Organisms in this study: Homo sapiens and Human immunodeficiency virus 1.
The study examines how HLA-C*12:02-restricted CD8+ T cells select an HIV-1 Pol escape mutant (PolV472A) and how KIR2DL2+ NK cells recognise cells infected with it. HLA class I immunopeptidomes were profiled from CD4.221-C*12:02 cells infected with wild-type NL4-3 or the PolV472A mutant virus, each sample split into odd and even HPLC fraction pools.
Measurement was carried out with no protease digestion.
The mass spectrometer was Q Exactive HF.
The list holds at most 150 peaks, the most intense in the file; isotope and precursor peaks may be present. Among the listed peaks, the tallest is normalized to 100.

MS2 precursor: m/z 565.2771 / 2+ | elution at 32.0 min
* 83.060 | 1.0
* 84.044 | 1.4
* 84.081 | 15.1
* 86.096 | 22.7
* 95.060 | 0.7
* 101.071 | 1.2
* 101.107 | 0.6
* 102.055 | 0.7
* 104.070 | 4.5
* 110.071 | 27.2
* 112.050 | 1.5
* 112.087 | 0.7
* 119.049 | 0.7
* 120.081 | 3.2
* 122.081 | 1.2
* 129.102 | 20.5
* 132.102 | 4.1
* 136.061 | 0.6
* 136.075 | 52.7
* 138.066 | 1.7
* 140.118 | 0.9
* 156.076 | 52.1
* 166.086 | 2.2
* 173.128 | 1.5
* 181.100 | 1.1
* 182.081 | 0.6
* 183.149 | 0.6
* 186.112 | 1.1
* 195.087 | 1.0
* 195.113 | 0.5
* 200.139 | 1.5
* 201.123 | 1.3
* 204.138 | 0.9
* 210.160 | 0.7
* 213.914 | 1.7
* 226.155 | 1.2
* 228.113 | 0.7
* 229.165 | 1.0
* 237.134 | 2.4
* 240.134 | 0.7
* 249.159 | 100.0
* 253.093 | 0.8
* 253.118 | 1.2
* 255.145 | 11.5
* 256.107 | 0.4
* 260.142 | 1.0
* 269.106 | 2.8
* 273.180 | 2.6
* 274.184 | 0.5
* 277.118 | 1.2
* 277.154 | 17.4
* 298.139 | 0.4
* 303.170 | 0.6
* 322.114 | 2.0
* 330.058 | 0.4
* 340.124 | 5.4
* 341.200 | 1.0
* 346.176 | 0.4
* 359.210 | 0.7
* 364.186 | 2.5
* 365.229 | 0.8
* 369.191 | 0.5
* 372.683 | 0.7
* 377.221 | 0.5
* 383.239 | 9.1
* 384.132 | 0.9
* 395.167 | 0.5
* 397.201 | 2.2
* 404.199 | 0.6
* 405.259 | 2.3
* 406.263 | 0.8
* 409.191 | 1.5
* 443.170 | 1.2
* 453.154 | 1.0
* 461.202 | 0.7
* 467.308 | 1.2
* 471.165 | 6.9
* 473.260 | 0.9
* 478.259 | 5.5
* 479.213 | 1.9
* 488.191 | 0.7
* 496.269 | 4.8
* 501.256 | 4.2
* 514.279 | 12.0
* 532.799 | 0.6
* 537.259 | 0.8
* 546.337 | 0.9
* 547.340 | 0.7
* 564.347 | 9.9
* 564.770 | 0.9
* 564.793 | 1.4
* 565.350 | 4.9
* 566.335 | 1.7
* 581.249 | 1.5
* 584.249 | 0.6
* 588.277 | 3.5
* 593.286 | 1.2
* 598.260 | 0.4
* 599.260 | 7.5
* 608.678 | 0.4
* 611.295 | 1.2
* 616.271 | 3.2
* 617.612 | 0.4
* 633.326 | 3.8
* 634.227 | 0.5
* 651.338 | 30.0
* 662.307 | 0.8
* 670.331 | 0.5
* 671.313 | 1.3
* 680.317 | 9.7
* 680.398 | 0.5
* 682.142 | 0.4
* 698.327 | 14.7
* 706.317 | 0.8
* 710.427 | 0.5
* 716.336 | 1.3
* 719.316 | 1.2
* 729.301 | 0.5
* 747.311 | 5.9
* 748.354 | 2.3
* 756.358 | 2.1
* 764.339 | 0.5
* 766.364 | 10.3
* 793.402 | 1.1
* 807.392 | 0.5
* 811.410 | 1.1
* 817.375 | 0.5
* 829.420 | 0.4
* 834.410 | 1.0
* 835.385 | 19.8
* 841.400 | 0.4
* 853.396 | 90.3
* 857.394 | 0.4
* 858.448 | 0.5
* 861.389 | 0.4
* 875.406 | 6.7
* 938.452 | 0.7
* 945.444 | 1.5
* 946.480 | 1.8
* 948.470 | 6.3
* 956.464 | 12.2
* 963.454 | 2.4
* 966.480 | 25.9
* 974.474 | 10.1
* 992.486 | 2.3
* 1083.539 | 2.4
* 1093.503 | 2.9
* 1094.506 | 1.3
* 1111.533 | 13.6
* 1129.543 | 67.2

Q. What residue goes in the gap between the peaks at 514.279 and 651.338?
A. The gap amounts to 137.059; the matching residue is histidine (H) at residue mass 137.059.

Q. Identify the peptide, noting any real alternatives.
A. YISDHMKVH (prob. 99%)

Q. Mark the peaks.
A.
84.081 → immonium K-NH3
86.096 → immonium L/I
101.107 → immonium K
110.071 → immonium H
136.075 → immonium Y
138.066 → y1-H2O
156.076 → y1
173.128 → internal-IS-CO
201.123 → internal-IS
237.134 → y2-H2O
249.159 → a2
253.093 → internal-DH
255.145 → y2
260.142 → internal-MK
269.106 → internal-HM
277.154 → b2
322.114 → internal-SDH-H2O
340.124 → internal-SDH
346.176 → b3-H2O
359.210 → internal-MKV
364.186 → b3
365.229 → y3-H2O
383.239 → y3
384.132 → internal-DHM
397.201 → internal-HMK
461.202 → b4-H2O
471.165 → internal-SDHM
479.213 → b4
496.269 → y4-H2O
514.279 → y4
588.277 → a5
598.260 → b5-H2O
616.271 → b5
651.338 → y5
719.316 → a6
729.301 → b6-H2O
747.311 → b6
748.354 → y6-H2O
766.364 → y6
835.385 → y7-H2O
853.396 → y7
857.394 → b7-H2O
875.406 → b7
946.480 → a8
948.470 → y8-H2O
956.464 → b8-H2O
966.480 → y8
974.474 → b8
1129.543 → p

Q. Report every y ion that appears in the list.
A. y1, y2, y3, y4, y5, y6, y7 and y8.

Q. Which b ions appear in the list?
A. b2, b3, b4, b5, b6, b7 and b8.

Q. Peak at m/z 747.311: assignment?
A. You are looking at b6 at m/z 747.311, which corresponds to the first 6 residues (YISDHM), charge 1+.

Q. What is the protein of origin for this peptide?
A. Myc-associated zinc finger protein (MAZ, P56270, Homo sapiens), residues 405 to 413.